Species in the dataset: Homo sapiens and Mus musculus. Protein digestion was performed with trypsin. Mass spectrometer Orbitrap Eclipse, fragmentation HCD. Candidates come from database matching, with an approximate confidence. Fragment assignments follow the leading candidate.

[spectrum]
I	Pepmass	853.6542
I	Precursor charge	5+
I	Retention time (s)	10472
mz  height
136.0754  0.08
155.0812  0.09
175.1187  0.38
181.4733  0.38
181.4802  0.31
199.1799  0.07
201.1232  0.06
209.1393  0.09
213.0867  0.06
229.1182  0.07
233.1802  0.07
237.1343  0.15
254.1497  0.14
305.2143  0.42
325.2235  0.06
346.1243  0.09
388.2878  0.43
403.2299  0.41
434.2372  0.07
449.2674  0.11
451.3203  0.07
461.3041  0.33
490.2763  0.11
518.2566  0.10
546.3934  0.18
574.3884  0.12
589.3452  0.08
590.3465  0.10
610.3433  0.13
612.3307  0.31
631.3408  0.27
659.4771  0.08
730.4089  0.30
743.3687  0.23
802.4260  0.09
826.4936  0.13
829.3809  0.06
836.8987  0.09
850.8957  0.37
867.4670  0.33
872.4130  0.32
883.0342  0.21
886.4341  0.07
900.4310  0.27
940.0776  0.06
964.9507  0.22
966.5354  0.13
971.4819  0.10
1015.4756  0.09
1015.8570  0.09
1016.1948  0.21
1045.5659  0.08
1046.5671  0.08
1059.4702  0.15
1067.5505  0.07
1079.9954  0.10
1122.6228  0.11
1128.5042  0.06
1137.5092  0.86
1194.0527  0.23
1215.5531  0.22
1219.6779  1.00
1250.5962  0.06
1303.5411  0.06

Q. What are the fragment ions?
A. y11 (1219.6779), b17++ (1137.5092), tag ion (305.2143), y3 (403.2299), y1 (175.1187), b12++ (850.8957), y7 (867.4670), b5 (872.4130), b3 (612.3307), y6 (730.4089), y5 (631.3408), b13++ (900.4310), b18++ (1194.0527), b4 (743.3687), b8 (1215.5531), b14++ (964.9507), b21+++ 13C (1016.1948), y13++ (883.0342), int(LK(+304.21)) (546.3934), int(VH) (237.1343), int(PGV) (254.1497), y12++ (826.4936), y8 (966.5354), y11++ (610.3433), int(PGVVH) (490.2763), b2 (449.2674), y10 (1122.6228), b6 (971.4819), b16++ (1079.9954), y4 (518.2566), int(PG) (155.0812), int(VH-CO) (209.1393), b15++ (1015.4756), b21+++ (1015.8570), int(TED) (346.1243), int(ILK(+304.21)) (659.4771), Y immonium (136.0754), int(PGVVHV) (589.3452), int(EV) (229.1182), y7++ (434.2372), int(EV-CO) (201.1232), b17-H2O++ (1128.5042), b19++ (1250.5962)

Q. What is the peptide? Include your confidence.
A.
- (+304.21)-GSYMEVEDNRSQVETEDLILK(+304.21)PGVVHVIDIDR (confident, 99%)

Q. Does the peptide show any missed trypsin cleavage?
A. Number missed: 1, directly after R10.